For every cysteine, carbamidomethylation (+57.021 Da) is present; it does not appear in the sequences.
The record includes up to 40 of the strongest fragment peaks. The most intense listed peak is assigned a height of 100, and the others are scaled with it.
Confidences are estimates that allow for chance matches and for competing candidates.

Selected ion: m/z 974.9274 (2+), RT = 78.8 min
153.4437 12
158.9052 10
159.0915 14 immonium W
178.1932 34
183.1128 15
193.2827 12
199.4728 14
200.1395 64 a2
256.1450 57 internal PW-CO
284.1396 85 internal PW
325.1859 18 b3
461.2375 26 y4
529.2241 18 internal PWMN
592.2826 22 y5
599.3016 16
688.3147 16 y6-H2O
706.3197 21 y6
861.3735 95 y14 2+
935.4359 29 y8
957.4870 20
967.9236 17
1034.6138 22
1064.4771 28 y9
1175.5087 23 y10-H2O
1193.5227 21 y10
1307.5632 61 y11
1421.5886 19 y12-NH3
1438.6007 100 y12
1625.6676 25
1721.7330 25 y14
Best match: NLPWMNEETQNMAQDK [firm]
Explained intensity: 79% | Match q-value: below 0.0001 | Protein: Kell blood group glycoprotein (KEL, P23276) | Position in protein: 456-471 | Organism: Homo sapiens

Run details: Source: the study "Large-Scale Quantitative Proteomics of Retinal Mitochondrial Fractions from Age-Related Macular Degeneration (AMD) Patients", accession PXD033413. Biological source: Homo sapiens. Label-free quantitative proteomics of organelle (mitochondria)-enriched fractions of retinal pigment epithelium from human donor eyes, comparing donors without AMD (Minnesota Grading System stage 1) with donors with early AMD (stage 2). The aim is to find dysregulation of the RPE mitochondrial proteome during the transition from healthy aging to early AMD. Conditions of this sample: material: retinal pigment epithelium, organelle-enriched fraction; clinical group: early AMD (Minnesota Grading System stage 2). enzyme=trypsin. Acquisition instrument: Orbitrap Fusion Lumos.